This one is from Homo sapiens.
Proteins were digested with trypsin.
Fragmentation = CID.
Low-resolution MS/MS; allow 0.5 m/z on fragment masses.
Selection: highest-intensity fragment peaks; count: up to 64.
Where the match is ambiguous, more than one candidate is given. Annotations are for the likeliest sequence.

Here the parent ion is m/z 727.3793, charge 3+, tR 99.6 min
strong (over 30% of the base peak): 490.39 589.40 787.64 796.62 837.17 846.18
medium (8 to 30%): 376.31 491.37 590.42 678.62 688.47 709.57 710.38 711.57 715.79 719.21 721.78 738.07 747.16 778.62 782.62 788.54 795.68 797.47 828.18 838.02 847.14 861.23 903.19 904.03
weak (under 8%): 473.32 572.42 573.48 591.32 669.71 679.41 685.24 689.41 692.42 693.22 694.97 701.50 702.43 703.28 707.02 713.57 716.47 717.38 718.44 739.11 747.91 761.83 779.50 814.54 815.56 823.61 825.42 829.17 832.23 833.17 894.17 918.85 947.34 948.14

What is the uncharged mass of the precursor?
It comes to 2179.116 Da, via (m/z − 1.00728) × 3.

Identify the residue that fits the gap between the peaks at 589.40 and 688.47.
Delta = 99.07; match: valine (V) (residue mass 99.07).

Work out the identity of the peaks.
376.31: y1 | 490.39: y2 | 589.40: y3 | 688.47: y4 | 678.62: y10++ | 795.68: y12++ | 861.23: y13++ | 825.42: b8 | 747.16: b14++ | 796.62: b15++ | 846.18: b16++ | 903.19: b17++ | 473.32: y2-NH3 | 572.42: y3-NH3 | 738.07: b14-H2O++ | 837.17: b16-H2O++ | 491.37: y2 isotope | 590.42: y3 isotope | 689.41: y4 isotope

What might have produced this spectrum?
{"SSLGDMFSPIRDDAVVNK(tmt)": "firm, 99%"}

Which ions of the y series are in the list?
y1, y2, y3, y4, y10, y12 and y13.

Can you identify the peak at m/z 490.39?
The ion at m/z 490.39 is y2, corresponding to the last 2 residues (NK), charge 1+.

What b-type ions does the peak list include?
b8, b14, b15, b16 and b17.